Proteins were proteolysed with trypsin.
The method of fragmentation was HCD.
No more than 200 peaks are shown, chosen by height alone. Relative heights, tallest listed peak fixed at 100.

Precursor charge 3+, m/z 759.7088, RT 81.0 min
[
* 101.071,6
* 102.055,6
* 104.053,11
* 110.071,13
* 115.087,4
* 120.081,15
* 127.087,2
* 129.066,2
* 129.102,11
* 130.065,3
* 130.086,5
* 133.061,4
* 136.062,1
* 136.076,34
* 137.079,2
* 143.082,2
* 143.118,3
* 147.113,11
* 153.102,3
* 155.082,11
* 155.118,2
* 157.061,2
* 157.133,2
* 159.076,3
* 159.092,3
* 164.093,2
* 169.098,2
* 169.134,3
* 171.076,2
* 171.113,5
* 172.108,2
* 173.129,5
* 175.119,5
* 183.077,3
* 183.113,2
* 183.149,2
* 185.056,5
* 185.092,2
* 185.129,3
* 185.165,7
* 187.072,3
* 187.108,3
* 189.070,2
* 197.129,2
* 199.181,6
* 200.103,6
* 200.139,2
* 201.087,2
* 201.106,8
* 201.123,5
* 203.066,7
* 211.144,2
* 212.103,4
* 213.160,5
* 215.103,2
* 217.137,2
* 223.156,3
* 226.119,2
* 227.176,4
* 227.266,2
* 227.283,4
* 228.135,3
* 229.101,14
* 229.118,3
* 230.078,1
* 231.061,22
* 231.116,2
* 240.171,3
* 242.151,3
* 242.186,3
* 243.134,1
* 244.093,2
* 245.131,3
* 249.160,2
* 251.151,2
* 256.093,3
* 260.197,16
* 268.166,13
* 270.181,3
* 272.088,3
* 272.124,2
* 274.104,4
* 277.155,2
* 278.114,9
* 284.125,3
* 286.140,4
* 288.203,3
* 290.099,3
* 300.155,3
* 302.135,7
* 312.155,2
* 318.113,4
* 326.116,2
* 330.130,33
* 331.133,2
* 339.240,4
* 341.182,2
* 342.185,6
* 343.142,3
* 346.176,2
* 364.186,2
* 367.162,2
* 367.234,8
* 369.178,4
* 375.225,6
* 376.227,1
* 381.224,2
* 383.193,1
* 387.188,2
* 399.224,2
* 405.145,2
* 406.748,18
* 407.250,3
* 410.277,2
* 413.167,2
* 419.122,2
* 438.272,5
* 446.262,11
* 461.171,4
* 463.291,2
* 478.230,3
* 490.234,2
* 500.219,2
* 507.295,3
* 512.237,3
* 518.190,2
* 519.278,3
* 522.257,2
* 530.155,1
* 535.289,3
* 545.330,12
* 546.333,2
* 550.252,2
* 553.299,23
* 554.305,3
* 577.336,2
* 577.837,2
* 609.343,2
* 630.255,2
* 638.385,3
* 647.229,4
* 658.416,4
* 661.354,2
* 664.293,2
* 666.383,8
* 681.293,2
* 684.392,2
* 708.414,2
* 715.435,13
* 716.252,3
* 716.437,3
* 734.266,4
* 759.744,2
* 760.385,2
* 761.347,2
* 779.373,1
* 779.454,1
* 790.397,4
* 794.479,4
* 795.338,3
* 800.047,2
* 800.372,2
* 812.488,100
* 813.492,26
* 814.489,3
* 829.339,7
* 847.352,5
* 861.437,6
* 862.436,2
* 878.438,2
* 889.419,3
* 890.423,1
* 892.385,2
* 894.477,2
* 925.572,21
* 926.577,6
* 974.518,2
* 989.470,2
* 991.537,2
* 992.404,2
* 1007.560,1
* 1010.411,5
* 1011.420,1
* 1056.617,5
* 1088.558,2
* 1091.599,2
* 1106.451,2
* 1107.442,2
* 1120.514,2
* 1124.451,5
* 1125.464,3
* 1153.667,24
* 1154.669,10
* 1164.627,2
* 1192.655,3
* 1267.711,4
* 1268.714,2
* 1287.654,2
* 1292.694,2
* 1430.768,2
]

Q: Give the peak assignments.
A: 147.113 y1 +K, 260.197 y2 +L, 375.225 y3 +D, 446.262 y4 +A, 545.330 y5 +V, 658.416 y6 +I, 715.435 y7 +G, 812.488 y8 +P, 406.748 y8(2+), 925.572 y9 +L, 463.291 y9(2+), 1056.617 y10 +M, 1153.667 y11 +P, 577.336 y11(2+), 1267.711 y12 +N, 1430.768 y13 +Y, 231.061 b2 +DD, 330.130 b3 +V, 461.171 b4 +M, 518.190 b5 +G, 647.229 b6 +E, 734.266 b7 +S, 847.352 b8 +L, 1010.411 b9 +Y, 1124.451 b10 +N, 129.102 y1-18, 130.086 y1-17, 242.186 y2-18, 794.479 y8-18, 716.252 b7-18, 829.339 b8-18, 992.404 b9-18, 1106.451 b10-18, 203.066 a2, 302.135 a3, 127.087 int. PG-28, 143.118 int. GI-28, 155.082 int. PG, 159.076 int. GE-28, 171.113 int. GI, 173.129 int. SL-28, 183.113 int. SL-18, 183.149 int. LP-28, 187.072 int. GE, 187.108 int. DV-28, 189.070 int. MG, 201.106 int. PM-28, 201.123 int. SL, 211.144 int. LP, 212.103 int. NP, 215.103 int. DV, 217.137 int. ML-28, 229.101 int. PM, 229.118 int. DL, 231.116 int. VM, 245.131 int. ML, 249.160 int. LY-28, 256.093 int. GES-18, 268.166 int. LPG, 270.181 int. GIV, 274.104 int. GES, 277.155 int. LY, 278.114 int. YN, 286.140 int. VAD, 300.155 int. ADL, 318.113 int. MGE, 342.185 int. PML, 343.142 int. NPM, 346.176 int. SLY-18, 364.186 int. SLY, 367.234 int. PGIV, 387.188 int. GESL, 399.224 int. IVAD, 405.145 int. MGES, 438.272 int. PGIVA, 478.230 int. SLYN, 553.299 int. PGIVAD, 609.343 int. PMLPGI, 102.055 immonium E, 104.053 immonium M, 136.076 immonium Y, 137.079 immonium Y M+1, 331.133 b3 M+1, 376.227 y3 M+1, 407.250 y8(2+) M+1, 546.333 y5 M+1, 554.305 int. PGIVAD M+1, 577.837 y11(2+) M+1, 716.437 y7 M+1, 813.492 y8 M+1, 814.489 y8 M+2, 926.577 y9 M+1, 1011.420 b9 M+1, 1125.464 b10 M+1, 1154.669 y11 M+1, 1268.714 y12 M+1

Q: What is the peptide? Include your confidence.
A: DDVMGESLYNPMLPGIVADLK (0.99)
Probable second peptide in the scan: IVTTPAYMLAQNIAEAASGIDK, charge 3, m/z 759.74; its peaks: 213.160 b2, 519.278 y5, 661.354 y7, 790.397 y8, 861.437 y9, 974.518 y10, 1088.558 y11, 1287.654 y13